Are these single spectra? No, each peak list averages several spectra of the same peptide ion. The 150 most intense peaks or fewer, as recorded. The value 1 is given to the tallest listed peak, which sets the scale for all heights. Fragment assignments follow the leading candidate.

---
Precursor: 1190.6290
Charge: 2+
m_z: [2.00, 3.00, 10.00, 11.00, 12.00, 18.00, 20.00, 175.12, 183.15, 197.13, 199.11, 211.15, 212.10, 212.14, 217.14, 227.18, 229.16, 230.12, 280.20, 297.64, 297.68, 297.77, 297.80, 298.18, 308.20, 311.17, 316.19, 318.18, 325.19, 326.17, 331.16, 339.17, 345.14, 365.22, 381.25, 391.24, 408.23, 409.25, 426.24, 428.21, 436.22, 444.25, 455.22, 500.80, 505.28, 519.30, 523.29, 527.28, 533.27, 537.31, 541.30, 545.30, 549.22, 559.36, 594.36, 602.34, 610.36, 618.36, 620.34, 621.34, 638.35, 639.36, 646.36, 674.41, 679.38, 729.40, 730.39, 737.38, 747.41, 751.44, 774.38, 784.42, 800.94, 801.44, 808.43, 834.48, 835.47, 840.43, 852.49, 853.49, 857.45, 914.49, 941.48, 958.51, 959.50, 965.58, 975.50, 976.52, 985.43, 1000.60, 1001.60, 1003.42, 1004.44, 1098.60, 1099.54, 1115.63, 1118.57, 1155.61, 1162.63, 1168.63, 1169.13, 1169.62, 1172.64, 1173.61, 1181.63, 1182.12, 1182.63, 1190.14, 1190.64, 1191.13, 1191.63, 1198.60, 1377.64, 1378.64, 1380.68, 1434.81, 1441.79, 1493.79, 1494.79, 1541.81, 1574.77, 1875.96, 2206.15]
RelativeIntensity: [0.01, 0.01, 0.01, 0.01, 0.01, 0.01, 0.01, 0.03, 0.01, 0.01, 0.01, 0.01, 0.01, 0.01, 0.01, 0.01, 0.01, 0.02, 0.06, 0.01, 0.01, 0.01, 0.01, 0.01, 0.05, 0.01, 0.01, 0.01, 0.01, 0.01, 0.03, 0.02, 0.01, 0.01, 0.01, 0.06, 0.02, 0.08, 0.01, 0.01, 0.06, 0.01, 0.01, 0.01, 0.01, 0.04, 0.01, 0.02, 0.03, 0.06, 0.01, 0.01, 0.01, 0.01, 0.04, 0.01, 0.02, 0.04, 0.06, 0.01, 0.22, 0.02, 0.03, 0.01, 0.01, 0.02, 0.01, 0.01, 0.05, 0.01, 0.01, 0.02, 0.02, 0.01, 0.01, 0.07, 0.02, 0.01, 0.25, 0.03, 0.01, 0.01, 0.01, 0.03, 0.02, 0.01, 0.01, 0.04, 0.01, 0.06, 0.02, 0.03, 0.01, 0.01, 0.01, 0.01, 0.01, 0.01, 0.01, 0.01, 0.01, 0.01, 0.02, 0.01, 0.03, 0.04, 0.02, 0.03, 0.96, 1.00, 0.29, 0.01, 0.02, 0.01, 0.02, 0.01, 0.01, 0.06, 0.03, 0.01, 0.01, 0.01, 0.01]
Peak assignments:
1191.13,precursor++ 13C
1190.64,precursor++
1191.63,precursor++ 13C2
1000.60,y9
1182.12,precursor-H2O++ 13C
1181.63,precursor-H2O++
175.12,y1
1182.63,precursor-H2O++ 13C2
959.50,b18-NH3++
1380.68,b13
800.94,y15++
1001.60,y9 13C
801.44,y15++ 13C
559.36,y5
1875.96,y17-NH3
318.18,b3
1115.63,y10
975.50,y18++
2206.15,b21
679.38,y12++
1098.60,y10-NH3
ID: FGLLGYEAATLEDVGREIGLTR
Match confidence: very likely
Competing matches: n/a
Mods: none
Formula: C106H170N28O34
Matched intensity: 54%
Bond coverage: 8 of 21
Source protein: RNA polymerase sigma factor RpoS (rpoS, P13445)
Position in protein: 278-299

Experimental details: The material is from Escherichia coli. Which fragmentation method? HCD.